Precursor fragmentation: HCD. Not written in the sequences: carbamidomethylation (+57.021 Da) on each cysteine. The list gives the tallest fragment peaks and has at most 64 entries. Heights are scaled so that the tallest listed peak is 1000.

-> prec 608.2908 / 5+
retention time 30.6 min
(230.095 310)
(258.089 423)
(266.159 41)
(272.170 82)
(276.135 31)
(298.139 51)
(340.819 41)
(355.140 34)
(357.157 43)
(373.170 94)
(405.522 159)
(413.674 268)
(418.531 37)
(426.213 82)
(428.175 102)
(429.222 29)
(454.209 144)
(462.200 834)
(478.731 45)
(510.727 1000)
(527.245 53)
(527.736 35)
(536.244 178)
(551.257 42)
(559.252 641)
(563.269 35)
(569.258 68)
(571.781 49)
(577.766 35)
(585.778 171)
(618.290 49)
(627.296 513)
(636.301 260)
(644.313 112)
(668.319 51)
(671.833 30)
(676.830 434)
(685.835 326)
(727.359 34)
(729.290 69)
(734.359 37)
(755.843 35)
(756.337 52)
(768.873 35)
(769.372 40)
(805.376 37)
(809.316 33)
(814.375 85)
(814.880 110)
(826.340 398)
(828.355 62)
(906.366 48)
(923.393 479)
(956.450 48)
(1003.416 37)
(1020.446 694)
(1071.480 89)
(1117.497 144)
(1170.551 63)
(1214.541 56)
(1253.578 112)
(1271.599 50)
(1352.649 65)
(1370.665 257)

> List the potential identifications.
- KHYTNPSQDVTVPCPVPPPPPCCHPR - 0.99

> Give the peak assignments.
272.170: y2; 569.258: y4; 729.290: y5; 826.340: y6; 413.674: y6²⁺; 923.393: y7; 462.200: y7²⁺; 1020.446: y8; 510.727: y8²⁺; 340.819: y8³⁺; 1117.497: y9; 559.252: y9²⁺; 373.170: y9³⁺; 1214.541: y10; 405.522: y10³⁺; 266.159: b2; 429.222: b3; 644.313: b5; 956.450: b8; 478.731: b8²⁺; 1071.480: b9; 536.244: b9²⁺; 1170.551: b10; 585.778: b10²⁺; 1271.599: b11; 636.301: b11²⁺; 1370.665: b12; 685.835: b12²⁺; 734.359: b13²⁺; 814.375: b14²⁺; 809.316: y6-NH3; 906.366: y7-NH3; 1003.416: y8-NH3; 1253.578: b11-H2O; 1352.649: b12-H2O; 676.830: b12-H2O²⁺; 805.376: b14-H2O²⁺; 230.095: internal PC-CO; 258.089: internal PC; 355.140: internal PCP; 357.157: internal VPC; 428.175: internal PSQD; 454.209: internal VPCP; 527.245: internal PSQDV; 814.880: b14²⁺ iso1

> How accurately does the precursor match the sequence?
The expected m/z is 608.2904, making the error +0.6 ppm.

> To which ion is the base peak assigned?
It is y8²⁺ at m/z 510.727: the last 8 residues (PPPCCHPR), charge 2+.

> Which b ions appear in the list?
b2, b3, b5, b8, b9, b10, b11, b12, b13 and b14.